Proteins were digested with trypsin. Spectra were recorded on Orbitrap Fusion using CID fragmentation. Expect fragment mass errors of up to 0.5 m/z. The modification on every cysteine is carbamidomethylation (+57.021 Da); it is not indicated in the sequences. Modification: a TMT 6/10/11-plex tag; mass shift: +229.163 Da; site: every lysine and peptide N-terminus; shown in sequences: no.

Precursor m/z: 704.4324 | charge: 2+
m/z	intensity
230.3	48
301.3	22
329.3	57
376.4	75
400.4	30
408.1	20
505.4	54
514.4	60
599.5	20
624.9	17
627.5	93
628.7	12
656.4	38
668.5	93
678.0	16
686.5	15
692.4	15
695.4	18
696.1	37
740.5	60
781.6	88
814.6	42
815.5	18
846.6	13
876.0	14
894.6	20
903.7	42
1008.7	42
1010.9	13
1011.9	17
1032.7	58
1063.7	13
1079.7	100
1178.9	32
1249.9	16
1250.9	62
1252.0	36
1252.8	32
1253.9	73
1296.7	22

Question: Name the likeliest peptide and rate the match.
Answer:
  VANLLYEK (almost certain, 99%)

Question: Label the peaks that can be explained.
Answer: 301.3 [a1], 329.3 [b1], 376.4 [y1], 400.4 [b2], 505.4 [y2], 514.4 [b3], 599.5 [a4], 627.5 [b4], 628.7 [b4 13C], 668.5 [y3], 695.4 [precursor-H2O 2+], 740.5 [b5], 781.6 [y4], 894.6 [y5], 903.7 [b6], 1008.7 [y6], 1032.7 [b7], 1079.7 [y7]

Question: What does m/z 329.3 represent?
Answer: Peak at m/z 329.3, assigned b1: the first residue (V), charge 1+.